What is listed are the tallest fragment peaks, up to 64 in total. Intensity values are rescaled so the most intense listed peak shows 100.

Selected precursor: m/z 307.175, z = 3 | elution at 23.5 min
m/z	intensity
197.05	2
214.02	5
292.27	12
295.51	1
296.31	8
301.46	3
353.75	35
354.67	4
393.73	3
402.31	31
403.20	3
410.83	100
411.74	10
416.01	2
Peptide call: VNDFLRR
Certainty: 99%
Chemical formula: C40H66N14O11; Monoisotopic mass: 918.5035 Da; Explained intensity: 69%; Backbone bonds with an ion: 3 of 6; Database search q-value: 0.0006; Precursor neutral mass: 918.503 Da; Order not shown by the fragments: F4-R7
Ion assignments:
b2: 214.02
y4^2: 296.31
precursor-H2O^3: 301.46
y5^2: 353.75
y6^2: 410.83

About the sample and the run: Proteins were subjected to digestion with trypsin. Fragment spectra were generated by CID and measured on LTQ Orbitrap Elite. Expect fragment mass errors of up to 0.5 m/z.